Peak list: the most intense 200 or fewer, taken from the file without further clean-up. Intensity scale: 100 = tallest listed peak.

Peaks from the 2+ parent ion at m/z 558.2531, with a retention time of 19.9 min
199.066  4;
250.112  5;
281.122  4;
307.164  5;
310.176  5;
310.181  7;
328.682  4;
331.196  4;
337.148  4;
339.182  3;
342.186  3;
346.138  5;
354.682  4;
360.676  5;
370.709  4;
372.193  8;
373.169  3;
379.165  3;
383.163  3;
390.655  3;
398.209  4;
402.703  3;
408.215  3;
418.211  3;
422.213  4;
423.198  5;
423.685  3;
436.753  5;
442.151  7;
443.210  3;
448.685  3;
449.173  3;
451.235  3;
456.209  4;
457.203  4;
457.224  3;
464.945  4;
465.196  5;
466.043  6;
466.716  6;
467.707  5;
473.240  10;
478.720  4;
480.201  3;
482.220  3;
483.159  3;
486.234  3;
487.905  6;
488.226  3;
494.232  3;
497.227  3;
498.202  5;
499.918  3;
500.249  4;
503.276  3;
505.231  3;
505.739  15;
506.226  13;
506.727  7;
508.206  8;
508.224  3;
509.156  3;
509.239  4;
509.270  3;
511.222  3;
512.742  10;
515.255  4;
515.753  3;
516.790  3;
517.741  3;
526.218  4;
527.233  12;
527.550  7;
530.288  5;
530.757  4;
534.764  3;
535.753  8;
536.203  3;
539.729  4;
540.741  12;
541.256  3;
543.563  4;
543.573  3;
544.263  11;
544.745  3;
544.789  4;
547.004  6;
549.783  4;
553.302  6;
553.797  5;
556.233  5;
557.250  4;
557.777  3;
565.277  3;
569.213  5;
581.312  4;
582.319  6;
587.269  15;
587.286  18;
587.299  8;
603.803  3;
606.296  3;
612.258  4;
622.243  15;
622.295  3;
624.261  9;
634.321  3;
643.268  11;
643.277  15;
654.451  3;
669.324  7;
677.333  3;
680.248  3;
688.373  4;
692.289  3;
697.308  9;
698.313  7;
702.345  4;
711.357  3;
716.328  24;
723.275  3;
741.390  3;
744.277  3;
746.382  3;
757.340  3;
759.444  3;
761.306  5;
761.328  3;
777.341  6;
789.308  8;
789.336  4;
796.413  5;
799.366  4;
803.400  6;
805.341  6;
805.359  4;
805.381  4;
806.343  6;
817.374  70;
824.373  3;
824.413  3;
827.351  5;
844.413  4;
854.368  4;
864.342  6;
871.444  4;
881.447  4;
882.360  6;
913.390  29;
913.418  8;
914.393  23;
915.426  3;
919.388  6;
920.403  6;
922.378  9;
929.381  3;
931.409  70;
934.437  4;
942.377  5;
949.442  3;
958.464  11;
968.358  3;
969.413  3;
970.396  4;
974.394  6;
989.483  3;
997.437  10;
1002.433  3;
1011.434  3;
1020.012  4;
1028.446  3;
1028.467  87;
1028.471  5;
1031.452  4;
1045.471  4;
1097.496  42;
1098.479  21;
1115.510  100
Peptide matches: {"SPNTENYYK": "almost certain, 99%"}
Molecular formula: C49H70N12O18 | Calculated monoisotopic mass: 1114.4931 Da | Precursor error: -1.3 ppm | Bonds covered: 8 of 8 | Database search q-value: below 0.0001 | Taxon: Chryseobacterium nematophagum | Precursor neutral mass: 1114.492 Da
Labelled peaks: b3-H2O+ (281.122); y2+ (310.176); b4-NH3+ (383.163); y3-NH3+ (456.209); y7-H2O++ (457.203); y3+ (473.240); y8-H2O++ (505.739); y8-NH3++ (506.226); y8-NH3++ iso1 (506.727); int. TENY (508.206); b5-H2O+ (511.222); int. PNTEN (556.233); y4+ (587.286); b6+ (643.268); y5+ (716.328); b7-NH3+ (789.308); y6-H2O+ (799.366); b7+ (806.343); y6+ (817.374); y7-H2O+ (913.418); y7+ (931.409); b8+ (969.413); y8-NH3+ (1011.434); y8+ (1028.467)

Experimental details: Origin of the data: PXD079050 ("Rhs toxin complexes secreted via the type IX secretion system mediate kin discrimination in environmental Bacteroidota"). The sample was taken from Chryseobacterium nematophagum. Recorded for this sample: material: culture supernatant (secreted proteins); genotype: wild type; time: overnight culture; extract: TCA precipitation. The proteins were cleaved with trypsin. Source instrument: timsTOF HT.